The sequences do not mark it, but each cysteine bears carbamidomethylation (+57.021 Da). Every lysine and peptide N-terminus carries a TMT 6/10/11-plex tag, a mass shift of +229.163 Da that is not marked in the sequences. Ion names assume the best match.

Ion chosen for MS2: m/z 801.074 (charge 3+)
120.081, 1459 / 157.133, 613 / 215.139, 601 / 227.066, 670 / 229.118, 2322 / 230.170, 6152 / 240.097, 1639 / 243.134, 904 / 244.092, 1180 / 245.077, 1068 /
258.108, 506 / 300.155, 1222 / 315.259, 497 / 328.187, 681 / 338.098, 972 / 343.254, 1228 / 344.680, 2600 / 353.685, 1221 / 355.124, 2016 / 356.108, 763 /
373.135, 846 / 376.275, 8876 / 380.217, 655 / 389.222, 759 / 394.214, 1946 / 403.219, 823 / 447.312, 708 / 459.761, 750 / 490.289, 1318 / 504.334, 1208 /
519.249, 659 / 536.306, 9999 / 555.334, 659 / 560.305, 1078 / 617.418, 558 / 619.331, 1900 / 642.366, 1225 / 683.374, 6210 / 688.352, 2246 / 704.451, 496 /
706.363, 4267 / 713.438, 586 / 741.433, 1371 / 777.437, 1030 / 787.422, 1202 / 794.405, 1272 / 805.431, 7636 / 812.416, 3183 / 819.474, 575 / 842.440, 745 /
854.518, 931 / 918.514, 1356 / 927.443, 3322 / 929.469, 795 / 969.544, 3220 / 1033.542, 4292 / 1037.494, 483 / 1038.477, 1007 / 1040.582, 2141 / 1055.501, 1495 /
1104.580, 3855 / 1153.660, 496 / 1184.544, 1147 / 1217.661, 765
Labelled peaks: 120.081 (imm(F)); 215.139 (internal LE-CO); 227.066 (internal DE-H2O); 229.118 (internal LD); 230.170 (intact tag); 240.097 (internal EQ-H2O); 243.134 (internal LE); 244.092 (internal QD); 245.077 (internal DE); 258.108 (internal EQ); 300.155 (internal LDA); 315.259 (a1); 328.187 (internal VLD); 343.254 (b1); 355.124 (internal EQD-H2O); 373.135 (internal EQD); 376.275 (y1); 490.289 (b2); 519.249 (y6-H2O 2+); 536.306 (y2); 555.334 (b3-CH4SO); 619.331 (b3); 642.366 (b4-CH4SO); 683.374 (y3); 688.352 (b4-H2O); 706.363 (b4); 741.433 (b5-CH4SO); 777.437 (a5); 787.422 (b5-H2O); 794.405 (y4-H2O); 805.431 (b5); 812.416 (y4); 854.518 (b6-CH4SO); 918.514 (b6); 927.443 (y5); 969.544 (b7-CH4SO); 1033.542 (b7); 1037.494 (y6-H2O); 1038.477 (y6-NH3); 1040.582 (b8-CH4SO); 1055.501 (y6); 1104.580 (b8); 1153.660 (b9-CH4SO); 1184.544 (y7); 1217.661 (b9)
Likeliest peptide: LM(+15.99)ESVLDALEQDEFCK (confidence 99%)
Calculated monoisotopic mass: 2400.1958 Da | Matched intensity: 85% | Backbone bonds with an ion: 15 of 15 | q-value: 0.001 | Order taken from the database: none

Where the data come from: The sample was obtained from Haliotis discus hannai. Sample conditions: run type: fraction series; material: cerebral ganglion; time of day: 00:00 (group D) and 12:00 (group L) mixed in TMT set. Digestion protease: trypsin. Spectra were recorded on LTQ FT using HCD fragmentation.